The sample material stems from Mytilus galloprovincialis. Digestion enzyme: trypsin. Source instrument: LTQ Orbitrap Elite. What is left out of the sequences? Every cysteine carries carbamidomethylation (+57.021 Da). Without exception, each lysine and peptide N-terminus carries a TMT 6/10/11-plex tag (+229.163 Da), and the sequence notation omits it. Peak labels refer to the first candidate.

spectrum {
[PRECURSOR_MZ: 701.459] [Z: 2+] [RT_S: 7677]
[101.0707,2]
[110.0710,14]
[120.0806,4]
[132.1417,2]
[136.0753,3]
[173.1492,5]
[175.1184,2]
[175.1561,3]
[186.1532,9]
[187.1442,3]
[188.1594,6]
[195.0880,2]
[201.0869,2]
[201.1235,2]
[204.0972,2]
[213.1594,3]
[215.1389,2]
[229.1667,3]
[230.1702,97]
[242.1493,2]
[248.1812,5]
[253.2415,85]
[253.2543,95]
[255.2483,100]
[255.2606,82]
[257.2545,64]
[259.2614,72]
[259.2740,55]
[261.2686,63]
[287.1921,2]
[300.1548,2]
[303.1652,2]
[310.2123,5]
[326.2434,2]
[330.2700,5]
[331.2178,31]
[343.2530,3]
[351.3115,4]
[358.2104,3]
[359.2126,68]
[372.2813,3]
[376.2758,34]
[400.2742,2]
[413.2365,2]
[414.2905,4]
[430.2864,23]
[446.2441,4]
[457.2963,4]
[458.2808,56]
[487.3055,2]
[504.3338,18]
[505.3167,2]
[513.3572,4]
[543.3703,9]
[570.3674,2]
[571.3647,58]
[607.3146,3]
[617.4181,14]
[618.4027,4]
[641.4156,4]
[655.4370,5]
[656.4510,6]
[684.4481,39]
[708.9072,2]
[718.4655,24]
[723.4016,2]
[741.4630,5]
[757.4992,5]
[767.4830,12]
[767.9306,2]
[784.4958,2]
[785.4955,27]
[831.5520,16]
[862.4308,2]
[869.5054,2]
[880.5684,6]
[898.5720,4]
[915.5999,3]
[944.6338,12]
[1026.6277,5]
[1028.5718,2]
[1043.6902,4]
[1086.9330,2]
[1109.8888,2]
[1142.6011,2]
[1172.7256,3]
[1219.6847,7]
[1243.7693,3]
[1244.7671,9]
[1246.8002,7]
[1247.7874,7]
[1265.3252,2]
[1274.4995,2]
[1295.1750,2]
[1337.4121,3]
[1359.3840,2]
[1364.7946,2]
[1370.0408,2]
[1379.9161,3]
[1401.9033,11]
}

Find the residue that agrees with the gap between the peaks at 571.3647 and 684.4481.
Subtraction gives 113.0834, which matches the residue mass of leucine or isoleucine (L/I) (113.0841).

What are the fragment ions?
101.0707 (imm Q) | 230.1702 (whole tag) | 326.2434 (int VLL) | 331.2178 (a1) | 359.2126 (b1) | 376.2758 (y1) | 430.2864 (a2) | 458.2808 (b2) | 487.3055 (y2-NH3) | 504.3338 (y2) | 543.3703 (a3) | 571.3647 (b3) | 617.4181 (y3) | 656.4510 (a4) | 684.4481 (b4) | 718.4655 (y4) | 757.4992 (a5) | 767.4830 (b5-H2O) | 785.4955 (b5) | 831.5520 (y5) | 880.5684 (b6-H2O) | 898.5720 (b6) | 944.6338 (y6) | 1401.9033 (precursor)

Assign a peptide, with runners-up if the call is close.
EVLLTLQK
ID confidence: very high

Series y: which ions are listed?
y1, y2, y3, y4, y5 and y6.

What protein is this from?
EMC1 first beta-propeller domain-containing protein (MGAL_10B046302, A0A8B6EYZ0), residues 322 to 329.

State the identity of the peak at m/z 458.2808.
At m/z 458.2808: b2, corresponding to the first 2 residues (EV), charge 1+.